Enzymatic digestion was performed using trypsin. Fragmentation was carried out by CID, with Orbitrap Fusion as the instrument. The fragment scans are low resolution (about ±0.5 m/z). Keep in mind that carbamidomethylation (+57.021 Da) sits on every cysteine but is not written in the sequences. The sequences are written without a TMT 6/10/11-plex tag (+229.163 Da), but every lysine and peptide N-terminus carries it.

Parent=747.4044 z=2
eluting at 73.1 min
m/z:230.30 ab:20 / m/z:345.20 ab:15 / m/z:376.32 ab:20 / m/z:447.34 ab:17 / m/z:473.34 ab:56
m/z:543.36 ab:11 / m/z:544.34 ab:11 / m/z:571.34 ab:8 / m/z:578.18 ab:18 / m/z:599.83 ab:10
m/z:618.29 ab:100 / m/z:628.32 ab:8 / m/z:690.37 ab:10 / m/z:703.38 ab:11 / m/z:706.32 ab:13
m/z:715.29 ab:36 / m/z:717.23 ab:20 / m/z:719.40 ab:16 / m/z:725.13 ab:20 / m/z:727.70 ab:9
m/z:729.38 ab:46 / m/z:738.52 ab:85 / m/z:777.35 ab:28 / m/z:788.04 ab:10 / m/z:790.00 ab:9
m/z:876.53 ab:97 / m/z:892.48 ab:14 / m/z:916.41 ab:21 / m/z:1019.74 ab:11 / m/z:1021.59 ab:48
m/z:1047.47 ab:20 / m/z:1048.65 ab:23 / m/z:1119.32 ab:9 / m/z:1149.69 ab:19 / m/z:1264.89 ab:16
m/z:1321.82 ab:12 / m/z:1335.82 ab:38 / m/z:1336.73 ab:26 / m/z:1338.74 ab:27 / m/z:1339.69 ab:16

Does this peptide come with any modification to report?
None.

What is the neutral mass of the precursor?
1492.794 Da. Working: subtract the proton mass 1.00728 from the m/z, then multiply by 2.

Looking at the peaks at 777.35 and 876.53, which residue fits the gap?
The peaks are 99.18 apart, matching valine (V) with residue mass 99.07.

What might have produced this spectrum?
DTGDVAQMAK 0.99

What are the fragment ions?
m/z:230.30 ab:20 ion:unassigned / m/z:345.20 ab:15 ion:b1 / m/z:376.32 ab:20 ion:y1 / m/z:447.34 ab:17 ion:y2 / m/z:473.34 ab:56 ion:unassigned
m/z:543.36 ab:11 ion:unassigned / m/z:544.34 ab:11 ion:unassigned / m/z:571.34 ab:8 ion:unassigned / m/z:578.18 ab:18 ion:unassigned / m/z:599.83 ab:10 ion:unassigned
m/z:618.29 ab:100 ion:b4 / m/z:628.32 ab:8 ion:unassigned / m/z:690.37 ab:10 ion:unassigned / m/z:703.38 ab:11 ion:unassigned / m/z:706.32 ab:13 ion:y4
m/z:715.29 ab:36 ion:unassigned / m/z:717.23 ab:20 ion:b5 / m/z:719.40 ab:16 ion:unassigned / m/z:725.13 ab:20 ion:unassigned / m/z:727.70 ab:9 ion:unassigned
m/z:729.38 ab:46 ion:unassigned / m/z:738.52 ab:85 ion:precursor-H2O 2+ / m/z:777.35 ab:28 ion:y5 / m/z:788.04 ab:10 ion:unassigned / m/z:790.00 ab:9 ion:unassigned
m/z:876.53 ab:97 ion:y6 / m/z:892.48 ab:14 ion:unassigned / m/z:916.41 ab:21 ion:b7 / m/z:1019.74 ab:11 ion:unassigned / m/z:1021.59 ab:48 ion:unassigned
m/z:1047.47 ab:20 ion:b8 / m/z:1048.65 ab:23 ion:y8 / m/z:1119.32 ab:9 ion:unassigned / m/z:1149.69 ab:19 ion:y9 / m/z:1264.89 ab:16 ion:unassigned
m/z:1321.82 ab:12 ion:unassigned / m/z:1335.82 ab:38 ion:unassigned / m/z:1336.73 ab:26 ion:unassigned / m/z:1338.74 ab:27 ion:unassigned / m/z:1339.69 ab:16 ion:unassigned

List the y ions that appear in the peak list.
y1, y2, y4, y5, y6, y8 and y9.

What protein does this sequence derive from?
Transaldolase (PAPYR_925, A0ABQ8UW30), residues 507 to 516.